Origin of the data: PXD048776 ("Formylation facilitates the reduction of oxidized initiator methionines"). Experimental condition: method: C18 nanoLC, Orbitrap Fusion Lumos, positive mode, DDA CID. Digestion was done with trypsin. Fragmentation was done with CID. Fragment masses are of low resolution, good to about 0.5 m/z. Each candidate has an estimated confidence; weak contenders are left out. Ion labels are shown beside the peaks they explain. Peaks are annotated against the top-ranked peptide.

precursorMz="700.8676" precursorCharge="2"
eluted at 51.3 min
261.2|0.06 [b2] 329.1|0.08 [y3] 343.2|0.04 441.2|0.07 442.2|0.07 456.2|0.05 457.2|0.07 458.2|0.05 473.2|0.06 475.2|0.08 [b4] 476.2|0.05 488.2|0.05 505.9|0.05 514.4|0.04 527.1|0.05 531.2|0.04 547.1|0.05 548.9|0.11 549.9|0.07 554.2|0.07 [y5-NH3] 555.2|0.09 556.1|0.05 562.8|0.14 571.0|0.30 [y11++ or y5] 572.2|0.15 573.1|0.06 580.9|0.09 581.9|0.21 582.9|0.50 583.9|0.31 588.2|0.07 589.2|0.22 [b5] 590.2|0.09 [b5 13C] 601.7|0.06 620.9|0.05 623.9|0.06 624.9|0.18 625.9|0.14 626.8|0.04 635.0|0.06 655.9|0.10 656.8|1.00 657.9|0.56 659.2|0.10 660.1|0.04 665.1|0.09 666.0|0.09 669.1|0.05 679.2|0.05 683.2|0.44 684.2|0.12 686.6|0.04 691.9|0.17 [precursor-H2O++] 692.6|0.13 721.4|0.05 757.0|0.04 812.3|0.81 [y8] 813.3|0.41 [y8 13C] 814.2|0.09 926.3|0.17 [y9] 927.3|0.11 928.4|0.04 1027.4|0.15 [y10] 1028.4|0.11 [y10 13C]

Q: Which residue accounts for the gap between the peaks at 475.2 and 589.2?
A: The gap is 114.0, which matches asparagine (N), residue mass 114.0.

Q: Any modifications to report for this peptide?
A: None.

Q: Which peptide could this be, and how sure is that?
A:
* FLITNPGSNQGPR (almost certain)

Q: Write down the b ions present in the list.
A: b2, b4 and b5.